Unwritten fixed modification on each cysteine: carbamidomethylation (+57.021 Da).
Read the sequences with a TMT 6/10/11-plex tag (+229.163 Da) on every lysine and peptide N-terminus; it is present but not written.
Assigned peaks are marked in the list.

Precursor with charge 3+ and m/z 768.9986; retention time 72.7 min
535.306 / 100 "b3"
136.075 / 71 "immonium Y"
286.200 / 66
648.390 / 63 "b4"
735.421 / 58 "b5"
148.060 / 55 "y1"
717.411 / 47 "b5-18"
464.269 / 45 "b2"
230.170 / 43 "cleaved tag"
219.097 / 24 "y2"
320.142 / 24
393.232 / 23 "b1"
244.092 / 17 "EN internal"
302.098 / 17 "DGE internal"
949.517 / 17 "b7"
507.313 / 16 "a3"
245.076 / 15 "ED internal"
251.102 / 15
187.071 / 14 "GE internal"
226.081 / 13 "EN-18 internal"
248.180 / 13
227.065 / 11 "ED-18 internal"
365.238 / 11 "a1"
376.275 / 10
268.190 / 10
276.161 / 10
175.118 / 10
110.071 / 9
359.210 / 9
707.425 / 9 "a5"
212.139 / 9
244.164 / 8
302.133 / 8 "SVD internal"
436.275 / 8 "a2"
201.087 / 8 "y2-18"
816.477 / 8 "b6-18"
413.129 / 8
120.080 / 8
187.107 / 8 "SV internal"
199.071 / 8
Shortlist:
- YAALSVDGEDENEGEDYAE: fairly confident
Monoisotopic mass: 2303.9757 Da
Error: -0.7 ppm
Explained intensity: 77%
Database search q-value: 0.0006
From protein: Eukaryotic translation initiation factor 4B (EIF4B, P23588)
Protein positions: 593-611
Observed mass: 2303.974 Da
Order not fixed by the main ion series: V6-D7, G8-Y17

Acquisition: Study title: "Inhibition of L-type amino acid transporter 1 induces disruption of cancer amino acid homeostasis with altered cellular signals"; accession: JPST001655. The sample material stems from Homo sapiens. Sample conditions: material: biliary tract cancer cells; strain: KKU-100; time: 15 min; extract: Fe(III)-IMAC phosphopeptide enrichment. Digestion was done with trypsin. Acquisition instrument: Q Exactive.